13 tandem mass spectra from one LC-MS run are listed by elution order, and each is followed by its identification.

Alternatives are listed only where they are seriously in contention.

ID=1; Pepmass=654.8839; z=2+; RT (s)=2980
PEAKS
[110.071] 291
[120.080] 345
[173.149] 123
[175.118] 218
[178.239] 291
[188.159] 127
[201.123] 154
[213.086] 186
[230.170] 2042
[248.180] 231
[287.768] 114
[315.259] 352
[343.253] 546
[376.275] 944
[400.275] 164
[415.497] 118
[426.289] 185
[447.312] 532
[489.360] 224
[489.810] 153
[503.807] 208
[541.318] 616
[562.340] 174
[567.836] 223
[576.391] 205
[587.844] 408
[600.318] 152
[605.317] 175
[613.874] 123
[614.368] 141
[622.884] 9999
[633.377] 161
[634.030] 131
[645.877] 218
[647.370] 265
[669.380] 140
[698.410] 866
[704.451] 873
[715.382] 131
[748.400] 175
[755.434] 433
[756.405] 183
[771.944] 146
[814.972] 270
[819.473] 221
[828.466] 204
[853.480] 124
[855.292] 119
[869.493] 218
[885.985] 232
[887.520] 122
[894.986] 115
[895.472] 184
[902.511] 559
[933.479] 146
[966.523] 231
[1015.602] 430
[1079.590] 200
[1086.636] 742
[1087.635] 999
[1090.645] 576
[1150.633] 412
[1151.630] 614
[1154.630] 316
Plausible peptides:
* [+229.1629]-LM[+15.9949]DQSLK[+229.1629], 0.90
Assignments:
| m/z | ion |
|---|---|
| 376.275 | y1 |
| 489.360 | y2 |
| 576.391 | y3 |
| 704.451 | y4 |
| 819.473 | y5 |
| 966.523 | y6 |
| 343.253 | b1 |
| 605.317 | b3 |
| 902.511 | y6-CH4SO |
| 426.289 | b2-CH4SO |
| 541.318 | b3-CH4SO |
| 669.380 | b4-CH4SO |
| 756.405 | b5-CH4SO |
| 869.493 | b6-CH4SO |
| 315.259 | a1 |
| 622.884 | parent-CH4SO^2+ |
| 645.877 | parent-H2O^2+ |
| 230.170 | whole tag |

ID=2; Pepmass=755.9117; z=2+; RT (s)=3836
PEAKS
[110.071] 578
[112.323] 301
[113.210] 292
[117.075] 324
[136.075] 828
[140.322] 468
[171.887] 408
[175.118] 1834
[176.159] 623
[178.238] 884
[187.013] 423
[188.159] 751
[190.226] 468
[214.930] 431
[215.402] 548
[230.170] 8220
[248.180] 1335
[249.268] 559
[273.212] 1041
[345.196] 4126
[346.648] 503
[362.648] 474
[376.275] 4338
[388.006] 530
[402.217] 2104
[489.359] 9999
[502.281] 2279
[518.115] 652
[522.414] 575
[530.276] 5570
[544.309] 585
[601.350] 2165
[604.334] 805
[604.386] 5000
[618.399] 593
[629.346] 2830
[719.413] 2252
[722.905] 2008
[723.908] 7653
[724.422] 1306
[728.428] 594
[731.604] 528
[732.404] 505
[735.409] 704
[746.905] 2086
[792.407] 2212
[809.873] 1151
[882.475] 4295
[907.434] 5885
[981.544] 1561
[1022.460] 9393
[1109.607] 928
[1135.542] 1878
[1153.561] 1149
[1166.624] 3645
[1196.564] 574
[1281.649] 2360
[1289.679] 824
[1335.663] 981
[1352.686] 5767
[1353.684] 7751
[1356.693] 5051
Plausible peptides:
* [+229.1629]-DGQVYDDLK[+229.1629], 0.99
Assignments:
| m/z | ion |
|---|---|
| 376.275 | y1 |
| 489.359 | y2 |
| 604.386 | y3 |
| 719.413 | y4 |
| 882.475 | y5 |
| 981.544 | y6 |
| 1109.607 | y7 |
| 1166.624 | y8 |
| 345.196 | b1 |
| 402.217 | b2 |
| 530.276 | b3 |
| 629.346 | b4 |
| 792.407 | b5 |
| 907.434 | b6 |
| 1022.460 | b7 |
| 1135.542 | b8 |
| 502.281 | a3 |
| 601.350 | a4 |
| 746.905 | parent-H2O^2+ |
| 136.075 | imm(Y) |
| 230.170 | whole tag |

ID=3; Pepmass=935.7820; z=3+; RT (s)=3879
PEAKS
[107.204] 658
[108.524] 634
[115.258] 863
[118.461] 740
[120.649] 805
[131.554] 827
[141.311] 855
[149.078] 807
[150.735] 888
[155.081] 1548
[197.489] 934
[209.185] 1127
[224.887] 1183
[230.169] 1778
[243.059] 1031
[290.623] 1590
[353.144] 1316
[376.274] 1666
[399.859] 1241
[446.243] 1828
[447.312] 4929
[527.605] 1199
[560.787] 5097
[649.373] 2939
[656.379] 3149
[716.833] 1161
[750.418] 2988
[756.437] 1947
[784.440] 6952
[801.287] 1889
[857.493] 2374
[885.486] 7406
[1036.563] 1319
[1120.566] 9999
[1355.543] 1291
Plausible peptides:
* [+229.1629]-ESPLQTPADDGSEEPGSETSDAK[+229.1629], 0.90
Assignments:
| m/z | ion |
|---|---|
| 376.274 | y1 |
| 447.312 | y2 |
| 649.373 | y4 |
| 750.418 | y5 |
| 1120.566 | y9 |
| 560.787 | y9^2+ |
| 446.243 | b2 |
| 656.379 | b4 |
| 784.440 | b5 |
| 885.486 | b6 |
| 857.493 | a6 |
| 155.081 | PG internal |
| 230.169 | whole tag |

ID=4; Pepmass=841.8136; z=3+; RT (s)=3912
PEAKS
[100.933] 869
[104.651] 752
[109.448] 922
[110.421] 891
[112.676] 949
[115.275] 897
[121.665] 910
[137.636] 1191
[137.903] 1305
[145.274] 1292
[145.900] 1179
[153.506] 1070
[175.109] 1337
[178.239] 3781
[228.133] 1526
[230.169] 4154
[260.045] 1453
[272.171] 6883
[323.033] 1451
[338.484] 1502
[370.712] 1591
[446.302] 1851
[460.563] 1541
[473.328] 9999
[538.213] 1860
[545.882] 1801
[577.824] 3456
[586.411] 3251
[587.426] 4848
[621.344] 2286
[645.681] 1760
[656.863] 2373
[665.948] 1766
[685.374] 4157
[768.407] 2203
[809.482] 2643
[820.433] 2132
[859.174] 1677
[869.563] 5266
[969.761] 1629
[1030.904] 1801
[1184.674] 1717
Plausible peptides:
* [+229.1629]-K[+229.1629]PPEEDSAGPSTPSVLPK[+229.1629], 0.90
Assignments:
| m/z | ion |
|---|---|
| 473.328 | y2 |
| 586.411 | y3 |
| 869.563 | y6 |
| 587.426 | b1 |
| 577.824 | b6^2+ |
| 621.344 | b7^2+ |
| 656.863 | b8^2+ |
| 685.374 | b9^2+ |
| 768.407 | b11-H2O^2+ |
| 230.169 | whole tag |

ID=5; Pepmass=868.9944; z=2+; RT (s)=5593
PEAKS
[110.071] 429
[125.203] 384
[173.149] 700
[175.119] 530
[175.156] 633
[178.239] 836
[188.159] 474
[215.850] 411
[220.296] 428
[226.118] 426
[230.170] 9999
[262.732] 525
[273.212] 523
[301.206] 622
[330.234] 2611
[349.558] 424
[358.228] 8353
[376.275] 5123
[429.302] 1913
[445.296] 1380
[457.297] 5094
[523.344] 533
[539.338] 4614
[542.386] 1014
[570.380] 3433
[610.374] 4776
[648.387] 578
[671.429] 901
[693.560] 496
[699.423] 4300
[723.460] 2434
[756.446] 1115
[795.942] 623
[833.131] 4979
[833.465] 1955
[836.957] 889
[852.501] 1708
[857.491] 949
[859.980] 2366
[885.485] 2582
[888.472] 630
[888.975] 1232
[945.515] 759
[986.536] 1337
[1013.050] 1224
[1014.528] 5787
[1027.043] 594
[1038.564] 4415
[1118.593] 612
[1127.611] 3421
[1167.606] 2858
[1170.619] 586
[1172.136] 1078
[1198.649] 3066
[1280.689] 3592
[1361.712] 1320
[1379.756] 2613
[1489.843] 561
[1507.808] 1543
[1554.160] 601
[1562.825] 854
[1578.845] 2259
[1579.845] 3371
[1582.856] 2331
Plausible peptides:
* [+229.1629]-QVLEGEEIAYK[+229.1629], 0.99
Assignments:
| m/z | ion |
|---|---|
| 376.275 | y1 |
| 539.338 | y2 |
| 610.374 | y3 |
| 723.460 | y4 |
| 852.501 | y5 |
| 1038.564 | y7 |
| 1167.606 | y8 |
| 1280.689 | y9 |
| 1379.756 | y10 |
| 358.228 | b1 |
| 457.297 | b2 |
| 570.380 | b3 |
| 699.423 | b4 |
| 756.446 | b5 |
| 885.485 | b6 |
| 1014.528 | b7 |
| 1127.611 | b8 |
| 1198.649 | b9 |
| 1361.712 | b10 |
| 330.234 | a1 |
| 429.302 | a2 |
| 542.386 | a3 |
| 671.429 | a4 |
| 857.491 | a6 |
| 986.536 | a7 |
| 859.980 | parent-H2O^2+ |
| 230.170 | whole tag |

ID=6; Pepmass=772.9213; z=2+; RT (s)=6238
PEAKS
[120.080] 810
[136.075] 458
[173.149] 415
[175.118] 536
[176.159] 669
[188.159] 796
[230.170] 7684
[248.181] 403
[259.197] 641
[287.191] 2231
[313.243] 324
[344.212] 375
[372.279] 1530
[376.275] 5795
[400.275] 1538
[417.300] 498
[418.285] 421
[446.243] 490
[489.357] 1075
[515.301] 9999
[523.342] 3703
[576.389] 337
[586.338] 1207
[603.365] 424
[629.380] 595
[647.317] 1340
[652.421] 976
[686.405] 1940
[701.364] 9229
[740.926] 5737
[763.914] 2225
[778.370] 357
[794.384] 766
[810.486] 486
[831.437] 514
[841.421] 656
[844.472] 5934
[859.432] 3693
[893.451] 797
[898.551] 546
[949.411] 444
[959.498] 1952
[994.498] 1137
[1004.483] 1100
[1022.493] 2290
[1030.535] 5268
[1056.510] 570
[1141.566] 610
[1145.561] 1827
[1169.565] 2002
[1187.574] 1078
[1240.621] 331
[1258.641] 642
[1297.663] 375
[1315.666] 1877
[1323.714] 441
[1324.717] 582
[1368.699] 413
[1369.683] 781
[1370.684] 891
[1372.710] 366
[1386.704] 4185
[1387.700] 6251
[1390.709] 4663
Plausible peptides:
* [+229.1629]-GLDADASYFK[+229.1629], 0.99
Assignments:
| m/z | ion |
|---|---|
| 376.275 | y1 |
| 523.342 | y2 |
| 686.405 | y3 |
| 844.472 | y5 |
| 959.498 | y6 |
| 1030.535 | y7 |
| 1145.561 | y8 |
| 1258.641 | y9 |
| 287.191 | b1 |
| 400.275 | b2 |
| 515.301 | b3 |
| 586.338 | b4 |
| 701.364 | b5 |
| 859.432 | b7 |
| 1022.493 | b8 |
| 1169.565 | b9 |
| 841.421 | b7-H2O |
| 1004.483 | b8-H2O |
| 259.197 | a1 |
| 372.279 | a2 |
| 831.437 | a7 |
| 994.498 | a8 |
| 1141.566 | a9 |
| 763.914 | parent-H2O^2+ |
| 120.080 | imm(F) |
| 136.075 | imm(Y) |
| 230.170 | whole tag |
Further peaks fit a co-eluting peptide: [+229.1629]-NTSDFVYLK[+229.1629] [z=2] - y2 489.357, b4 647.317, y3 652.421, b5 794.384, b6 893.451, y5 898.551, b7 1056.510

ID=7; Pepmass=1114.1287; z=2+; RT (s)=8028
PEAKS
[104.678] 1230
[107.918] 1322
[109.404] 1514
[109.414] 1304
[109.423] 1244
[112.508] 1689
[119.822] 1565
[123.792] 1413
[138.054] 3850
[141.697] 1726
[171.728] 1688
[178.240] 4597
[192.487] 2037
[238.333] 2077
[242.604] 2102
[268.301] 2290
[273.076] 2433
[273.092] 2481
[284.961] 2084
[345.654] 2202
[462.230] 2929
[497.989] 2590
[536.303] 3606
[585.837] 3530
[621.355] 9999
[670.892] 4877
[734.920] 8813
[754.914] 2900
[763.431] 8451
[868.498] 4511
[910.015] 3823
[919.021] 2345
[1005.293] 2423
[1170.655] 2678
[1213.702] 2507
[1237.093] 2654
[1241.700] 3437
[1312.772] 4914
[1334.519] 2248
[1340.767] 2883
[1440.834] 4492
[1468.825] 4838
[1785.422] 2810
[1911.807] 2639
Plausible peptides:
* [+229.1629]-GSRVEIEAVAVQGPLTTASL, 0.90
Assignments:
| m/z | ion |
|---|---|
| 1170.655 | b9 |
| 1241.700 | b10 |
| 621.355 | b10^2+ |
| 1340.767 | b11 |
| 670.892 | b11^2+ |
| 1468.825 | b12 |
| 734.920 | b12^2+ |
| 763.431 | b13^2+ |
| 868.498 | b15^2+ |
| 919.021 | b16^2+ |
| 754.914 | b13-NH3^2+ |
| 910.015 | b16-H2O^2+ |
| 1213.702 | a10 |
| 1312.772 | a11 |
| 1440.834 | a12 |

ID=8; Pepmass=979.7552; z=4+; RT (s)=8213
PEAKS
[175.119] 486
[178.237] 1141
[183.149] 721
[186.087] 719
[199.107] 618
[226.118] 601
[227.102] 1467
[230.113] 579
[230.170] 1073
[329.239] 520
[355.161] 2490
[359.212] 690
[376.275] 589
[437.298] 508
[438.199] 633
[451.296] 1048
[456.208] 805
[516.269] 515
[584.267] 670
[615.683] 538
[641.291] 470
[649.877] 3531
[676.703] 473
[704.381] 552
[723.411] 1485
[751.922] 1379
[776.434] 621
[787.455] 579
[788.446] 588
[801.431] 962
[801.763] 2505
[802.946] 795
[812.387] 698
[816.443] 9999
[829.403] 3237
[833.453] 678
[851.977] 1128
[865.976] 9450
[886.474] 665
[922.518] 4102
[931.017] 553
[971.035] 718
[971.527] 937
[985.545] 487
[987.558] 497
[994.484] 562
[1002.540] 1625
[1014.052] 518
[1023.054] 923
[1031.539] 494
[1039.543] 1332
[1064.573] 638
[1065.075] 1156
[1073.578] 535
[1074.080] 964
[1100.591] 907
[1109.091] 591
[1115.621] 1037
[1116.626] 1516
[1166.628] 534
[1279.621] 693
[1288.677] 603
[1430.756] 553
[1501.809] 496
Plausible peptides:
* [+229.1629]-VGGTK[+229.1629]PAGGDFGEVLNSTANASATSEPLPEQTQGGL, 0.90
Assignments:
| m/z | ion |
|---|---|
| 829.403 | y8 |
| 1039.543 | y10 |
| 329.239 | b1 |
| 451.296 | b5^2+ |
| 649.877 | b10^2+ |
| 723.411 | b11^2+ |
| 751.922 | b12^2+ |
| 816.443 | b13^2+ |
| 865.976 | b14^2+ |
| 922.518 | b15^2+ |
| 1023.054 | b17^2+ |
| 1073.578 | b18^2+ |
| 1109.091 | b19^2+ |
| 971.035 | b16-NH3^2+ |
| 1014.052 | b17-H2O^2+ |
| 1064.573 | b18-H2O^2+ |
| 1065.075 | b18-NH3^2+ |
| 1100.591 | b19-NH3^2+ |
| 186.087 | AN internal |
| 199.107 | EP-CO internal |
| 226.118 | PAG internal |
| 227.102 | EP internal |
| 230.113 | QT internal |
| 355.161 | PEQ internal |
| 456.208 | PEQT internal |
| 584.267 | PEQTQ internal |
| 641.291 | PEQTQG internal |
| 230.170 | whole tag |
| 1074.080 | b18^2+ isotope |

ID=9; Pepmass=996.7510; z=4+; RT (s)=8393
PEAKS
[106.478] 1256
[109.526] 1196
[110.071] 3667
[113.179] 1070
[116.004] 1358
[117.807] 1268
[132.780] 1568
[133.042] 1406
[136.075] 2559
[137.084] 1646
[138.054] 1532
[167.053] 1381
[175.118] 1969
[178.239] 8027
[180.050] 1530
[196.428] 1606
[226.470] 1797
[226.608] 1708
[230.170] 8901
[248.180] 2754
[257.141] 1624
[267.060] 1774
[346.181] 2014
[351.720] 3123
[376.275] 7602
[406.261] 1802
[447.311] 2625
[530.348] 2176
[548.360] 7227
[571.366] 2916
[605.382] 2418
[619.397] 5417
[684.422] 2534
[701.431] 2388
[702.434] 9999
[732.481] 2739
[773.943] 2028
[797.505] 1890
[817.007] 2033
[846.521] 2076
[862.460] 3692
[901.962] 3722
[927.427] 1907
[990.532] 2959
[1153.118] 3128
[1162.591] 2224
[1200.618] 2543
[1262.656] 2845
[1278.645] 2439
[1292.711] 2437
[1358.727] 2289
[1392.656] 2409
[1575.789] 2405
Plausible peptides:
* [+229.1629]-ILDSVEDNYIVLNK[+229.1629]DDNEEC[+57.0215]GDIC[+57.0215]PGTAK[+229.1629], 0.90
Assignments:
| m/z | ion |
|---|---|
| 376.275 | y1 |
| 447.311 | y2 |
| 548.360 | y3 |
| 605.382 | y4 |
| 702.434 | y5 |
| 351.720 | y5^2+ |
| 862.460 | y6 |
| 571.366 | b3 |
| 1278.645 | b9 |
| 1153.118 | b16^2+ |
| 530.348 | y3-H2O |
| 684.422 | y5-H2O |
| 133.042 | imm(C(cam)) |
| 136.075 | imm(Y) |
| 230.170 | whole tag |

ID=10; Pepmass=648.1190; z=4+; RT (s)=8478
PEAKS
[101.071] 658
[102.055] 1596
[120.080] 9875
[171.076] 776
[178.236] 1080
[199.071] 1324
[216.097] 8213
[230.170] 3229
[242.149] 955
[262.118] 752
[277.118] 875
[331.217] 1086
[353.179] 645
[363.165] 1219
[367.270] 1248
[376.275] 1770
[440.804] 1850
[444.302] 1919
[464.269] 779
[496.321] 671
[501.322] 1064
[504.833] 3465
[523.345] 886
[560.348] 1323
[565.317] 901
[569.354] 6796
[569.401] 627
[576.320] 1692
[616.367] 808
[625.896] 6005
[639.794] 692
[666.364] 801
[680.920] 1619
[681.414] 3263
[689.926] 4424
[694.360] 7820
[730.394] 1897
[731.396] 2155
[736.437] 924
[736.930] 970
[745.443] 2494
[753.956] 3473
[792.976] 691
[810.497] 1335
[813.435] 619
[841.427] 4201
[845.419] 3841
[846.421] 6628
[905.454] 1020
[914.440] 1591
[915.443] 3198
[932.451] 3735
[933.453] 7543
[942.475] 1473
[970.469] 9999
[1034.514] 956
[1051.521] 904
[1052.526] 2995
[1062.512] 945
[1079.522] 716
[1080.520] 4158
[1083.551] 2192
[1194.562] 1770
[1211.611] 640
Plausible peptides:
* [+229.1629]-FSTEFELQQLEQFK[+229.1629]K[+229.1629], 0.99
Assignments:
| m/z | ion |
|---|---|
| 376.275 | y1 |
| 367.270 | y2^2+ |
| 440.804 | y3^2+ |
| 504.833 | y4^2+ |
| 569.354 | y5^2+ |
| 625.896 | y6^2+ |
| 689.926 | y7^2+ |
| 753.956 | y8^2+ |
| 810.497 | y9^2+ |
| 464.269 | b2 |
| 565.317 | b3 |
| 694.360 | b4 |
| 841.427 | b5 |
| 970.469 | b6 |
| 1083.551 | b7 |
| 1211.611 | b8 |
| 496.321 | y4-NH3^2+ |
| 560.348 | y5-H2O^2+ |
| 680.920 | y7-H2O^2+ |
| 681.414 | y7-NH3^2+ |
| 745.443 | y8-NH3^2+ |
| 666.364 | a4 |
| 813.435 | a5 |
| 942.475 | a6 |
| 242.149 | LQ internal |
| 277.118 | EF internal |
| 101.071 | imm(Q) |
| 102.055 | imm(E) |
| 120.080 | imm(F) |
| 230.170 | whole tag |

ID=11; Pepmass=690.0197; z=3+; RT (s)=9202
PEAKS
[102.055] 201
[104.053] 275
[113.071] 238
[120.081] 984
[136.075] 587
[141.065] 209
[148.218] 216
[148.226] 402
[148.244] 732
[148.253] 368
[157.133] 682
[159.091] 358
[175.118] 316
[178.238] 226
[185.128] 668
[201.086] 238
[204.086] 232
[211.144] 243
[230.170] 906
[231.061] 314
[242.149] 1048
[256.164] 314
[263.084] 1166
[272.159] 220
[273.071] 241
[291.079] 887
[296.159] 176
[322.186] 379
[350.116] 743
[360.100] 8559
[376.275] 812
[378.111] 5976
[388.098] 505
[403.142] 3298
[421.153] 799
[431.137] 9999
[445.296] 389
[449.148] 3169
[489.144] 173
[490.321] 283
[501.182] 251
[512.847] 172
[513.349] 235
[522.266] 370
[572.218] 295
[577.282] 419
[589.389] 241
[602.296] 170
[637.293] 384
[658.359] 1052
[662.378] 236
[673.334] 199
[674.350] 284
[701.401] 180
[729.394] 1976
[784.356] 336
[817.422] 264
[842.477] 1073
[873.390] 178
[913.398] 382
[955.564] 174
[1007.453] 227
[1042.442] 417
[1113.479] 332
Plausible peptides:
* [+229.1629]-ELGEAILAEEFDAEFR, 0.90
Assignments:
| m/z | ion |
|---|---|
| 175.118 | y1 |
| 322.186 | y2 |
| 522.266 | y4 |
| 637.293 | y5 |
| 784.356 | y6 |
| 913.398 | y7 |
| 1042.442 | y8 |
| 1113.479 | y9 |
| 658.359 | b4 |
| 729.394 | b5 |
| 842.477 | b6 |
| 955.564 | b7 |
| 701.401 | a5 |
| 102.055 | imm(E) |
| 120.081 | imm(F) |
| 230.170 | whole tag |

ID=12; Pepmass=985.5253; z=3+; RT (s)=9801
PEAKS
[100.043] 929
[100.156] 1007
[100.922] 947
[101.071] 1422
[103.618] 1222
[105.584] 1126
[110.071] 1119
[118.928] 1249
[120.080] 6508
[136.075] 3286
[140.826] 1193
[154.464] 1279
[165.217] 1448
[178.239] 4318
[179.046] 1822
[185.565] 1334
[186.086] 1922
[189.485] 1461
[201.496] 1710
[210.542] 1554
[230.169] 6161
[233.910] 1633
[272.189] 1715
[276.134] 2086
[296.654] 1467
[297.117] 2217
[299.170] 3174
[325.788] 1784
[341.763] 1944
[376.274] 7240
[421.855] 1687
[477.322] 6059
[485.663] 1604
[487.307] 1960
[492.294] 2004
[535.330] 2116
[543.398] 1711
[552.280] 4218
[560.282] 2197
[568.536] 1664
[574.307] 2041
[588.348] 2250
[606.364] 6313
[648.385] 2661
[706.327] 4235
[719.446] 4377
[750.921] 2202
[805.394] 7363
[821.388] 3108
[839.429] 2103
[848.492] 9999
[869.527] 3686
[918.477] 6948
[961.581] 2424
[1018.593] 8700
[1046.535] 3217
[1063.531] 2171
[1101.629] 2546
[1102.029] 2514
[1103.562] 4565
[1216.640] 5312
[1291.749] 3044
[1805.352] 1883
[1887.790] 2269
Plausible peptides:
* [+229.1629]-MEESVIQGLFQQGLM[+15.9949]GIEIETK[+229.1629], 0.99
Assignments:
| m/z | ion |
|---|---|
| 376.274 | y1 |
| 477.322 | y2 |
| 606.364 | y3 |
| 719.446 | y4 |
| 848.492 | y5 |
| 961.581 | y6 |
| 1018.593 | y7 |
| 706.327 | b4 |
| 805.394 | b5 |
| 918.477 | b6 |
| 1046.535 | b7 |
| 1103.562 | b8 |
| 1216.640 | b9 |
| 588.348 | y3-H2O |
| 1101.629 | y8-CH4SO |
| 186.086 | QG internal |
| 276.134 | FQ internal |
| 299.170 | IQG internal |
| 101.071 | imm(Q) |
| 120.080 | imm(F) |
| 230.169 | whole tag |

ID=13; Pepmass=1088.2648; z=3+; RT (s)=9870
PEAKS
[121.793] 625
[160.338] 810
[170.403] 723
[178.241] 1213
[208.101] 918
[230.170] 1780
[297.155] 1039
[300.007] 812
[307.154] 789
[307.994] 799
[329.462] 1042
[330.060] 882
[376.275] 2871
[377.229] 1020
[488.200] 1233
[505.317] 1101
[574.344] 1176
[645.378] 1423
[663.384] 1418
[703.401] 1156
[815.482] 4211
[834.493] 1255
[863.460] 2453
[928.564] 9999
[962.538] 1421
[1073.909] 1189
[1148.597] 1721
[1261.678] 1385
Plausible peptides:
* [+229.1629]-GSSLAGLLPAQTSLEYALLDAVTQEEK[+229.1629], 0.90
Assignments:
| m/z | ion |
|---|---|
| 376.275 | y1 |
| 505.317 | y2 |
| 863.460 | y5 |
| 962.538 | y6 |
| 1148.597 | y8 |
| 1261.678 | y9 |
| 574.344 | b4 |
| 645.378 | b5 |
| 815.482 | b7 |
| 928.564 | b8 |
| 297.155 | PAQ internal |
| 488.200 | TQEE internal |
| 230.170 | whole tag |

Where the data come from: The sample material stems from Felis catus. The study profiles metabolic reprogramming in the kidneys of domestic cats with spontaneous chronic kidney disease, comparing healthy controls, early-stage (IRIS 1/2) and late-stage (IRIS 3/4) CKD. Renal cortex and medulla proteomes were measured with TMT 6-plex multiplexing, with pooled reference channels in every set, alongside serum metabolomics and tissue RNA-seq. The sample: material: kidney cortex. The peptides result from digestion with trypsin. Note that the instrument was Orbitrap Fusion Lumos.